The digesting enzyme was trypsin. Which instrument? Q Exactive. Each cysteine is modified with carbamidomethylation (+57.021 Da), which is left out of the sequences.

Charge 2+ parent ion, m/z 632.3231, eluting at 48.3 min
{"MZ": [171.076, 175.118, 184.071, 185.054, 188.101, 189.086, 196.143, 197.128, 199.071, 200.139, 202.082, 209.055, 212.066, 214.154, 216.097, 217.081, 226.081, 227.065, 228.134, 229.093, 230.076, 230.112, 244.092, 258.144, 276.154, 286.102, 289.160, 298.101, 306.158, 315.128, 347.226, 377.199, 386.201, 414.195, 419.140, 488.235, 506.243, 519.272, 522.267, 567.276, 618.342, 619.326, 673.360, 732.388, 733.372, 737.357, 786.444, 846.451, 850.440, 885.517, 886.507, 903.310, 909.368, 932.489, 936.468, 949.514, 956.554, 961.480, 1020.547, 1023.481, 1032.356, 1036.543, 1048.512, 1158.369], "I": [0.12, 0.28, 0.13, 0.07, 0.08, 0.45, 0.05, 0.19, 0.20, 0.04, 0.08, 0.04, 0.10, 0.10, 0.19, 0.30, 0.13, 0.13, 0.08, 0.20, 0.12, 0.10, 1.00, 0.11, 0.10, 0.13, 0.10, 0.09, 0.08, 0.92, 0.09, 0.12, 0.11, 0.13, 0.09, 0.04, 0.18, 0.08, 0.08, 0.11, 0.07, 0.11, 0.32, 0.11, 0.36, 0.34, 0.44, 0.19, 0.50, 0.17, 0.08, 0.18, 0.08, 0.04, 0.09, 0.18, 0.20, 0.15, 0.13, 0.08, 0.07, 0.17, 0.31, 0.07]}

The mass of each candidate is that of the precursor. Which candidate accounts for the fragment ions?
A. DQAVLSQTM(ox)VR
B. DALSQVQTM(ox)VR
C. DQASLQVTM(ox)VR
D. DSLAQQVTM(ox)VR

A; DQAVLSQTM(ox)VR.

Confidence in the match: 99%
Matched peaks:
| m/z | ion |
|---|---|
| 175.118 | y1 |
| 522.267 | y4 |
| 737.357 | y6 |
| 850.440 | y7 |
| 949.514 | y8 |
| 1020.547 | y9 |
| 244.092 | b2 |
| 315.128 | b3 |
| 414.195 | b4 |
| 673.360 | y6-CH4SO |
| 786.444 | y7-CH4SO |
| 885.517 | y8-CH4SO |
| 932.489 | y8-NH3 |
| 956.554 | y9-CH4SO |
| 226.081 | b2-H2O |
| 227.065 | b2-NH3 |
| 298.101 | b3-NH3 |
| 216.097 | a2 |
| 386.201 | a4 |